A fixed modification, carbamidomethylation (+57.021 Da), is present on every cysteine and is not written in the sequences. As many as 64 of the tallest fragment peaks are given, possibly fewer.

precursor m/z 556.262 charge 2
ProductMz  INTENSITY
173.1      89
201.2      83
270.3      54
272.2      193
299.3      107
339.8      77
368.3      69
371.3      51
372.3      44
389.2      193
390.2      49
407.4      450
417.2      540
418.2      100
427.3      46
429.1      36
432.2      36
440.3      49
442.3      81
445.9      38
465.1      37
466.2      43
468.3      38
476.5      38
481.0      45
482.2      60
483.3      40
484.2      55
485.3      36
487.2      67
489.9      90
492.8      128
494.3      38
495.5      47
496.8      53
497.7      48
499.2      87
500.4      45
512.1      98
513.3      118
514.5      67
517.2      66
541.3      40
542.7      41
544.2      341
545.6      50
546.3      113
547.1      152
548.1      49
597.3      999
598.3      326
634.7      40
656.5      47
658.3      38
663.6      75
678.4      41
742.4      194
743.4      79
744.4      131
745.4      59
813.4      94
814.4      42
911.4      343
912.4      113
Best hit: SIS[+79.9663]FPEVPR
Confidence: 0.98
Monoisotopic mass: 1110.5111 Da
Explained intensity: 59%
Fragment ions: {"173.1": "a2", "201.2": "b2", "272.2": "y2", "299.3": "y5++", "368.3": "b3", "371.3": "y3", "407.4": "y7-H3PO4++", "417.2": "b4-H3PO4", "418.2": "b4-H3PO4 13C", "482.2": "y4-H2O", "487.2": "a4", "597.3": "y5", "598.3": "y5 13C", "742.4": "b7-H3PO4", "743.4": "b7-H3PO4 13C", "744.4": "y6", "745.4": "y6 13C", "813.4": "y7-H3PO4", "814.4": "y7-H3PO4 13C", "911.4": "y7", "912.4": "y7 13C"}

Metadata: Source species: Mus musculus. Experimental condition: strain: JAWS II; extract: TiO2 phosphopeptide enrichment. Spectra from LTQ Orbitrap Elite. Fragment m/z values are accurate only to about 0.5.